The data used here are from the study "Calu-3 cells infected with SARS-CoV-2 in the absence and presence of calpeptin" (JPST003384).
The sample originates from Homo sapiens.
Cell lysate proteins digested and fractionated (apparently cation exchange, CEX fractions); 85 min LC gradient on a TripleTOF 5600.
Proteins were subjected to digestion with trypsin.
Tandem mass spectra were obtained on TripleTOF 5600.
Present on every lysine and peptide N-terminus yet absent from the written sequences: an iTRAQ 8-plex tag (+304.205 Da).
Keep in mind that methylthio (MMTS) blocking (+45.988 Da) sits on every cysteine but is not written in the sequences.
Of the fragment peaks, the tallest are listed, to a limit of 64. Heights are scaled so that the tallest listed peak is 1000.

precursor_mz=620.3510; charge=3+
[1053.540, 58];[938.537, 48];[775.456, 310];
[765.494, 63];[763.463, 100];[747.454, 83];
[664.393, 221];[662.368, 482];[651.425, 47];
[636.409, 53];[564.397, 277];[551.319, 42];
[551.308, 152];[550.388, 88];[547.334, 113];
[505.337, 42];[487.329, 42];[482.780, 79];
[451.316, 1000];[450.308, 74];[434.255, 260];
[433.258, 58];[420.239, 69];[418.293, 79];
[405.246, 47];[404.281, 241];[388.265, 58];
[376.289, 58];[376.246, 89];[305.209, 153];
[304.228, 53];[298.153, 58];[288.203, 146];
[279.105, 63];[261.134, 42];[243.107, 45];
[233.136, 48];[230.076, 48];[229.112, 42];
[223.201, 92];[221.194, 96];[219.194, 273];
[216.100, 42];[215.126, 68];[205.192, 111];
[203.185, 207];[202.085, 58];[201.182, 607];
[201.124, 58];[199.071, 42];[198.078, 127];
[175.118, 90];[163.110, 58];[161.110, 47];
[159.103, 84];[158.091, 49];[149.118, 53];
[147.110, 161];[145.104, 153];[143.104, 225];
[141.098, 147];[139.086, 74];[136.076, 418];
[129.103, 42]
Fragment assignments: 451.316 y1 +K, 564.397 y2 +I, 434.255 b1 +E, 547.334 b2 +L, 662.368 b3 +D, 775.456 b4 +L, 1053.540 b6 +YD, 747.454 a4, 136.076 Imm-Y
Candidates:
#1 ELDLYDNQIK: confident, 99%
Formula: C69[13C]14H135N19[15N]2O26; Explained intensity: 36%; Species: Homo sapiens; Observed mass: 1858.031 Da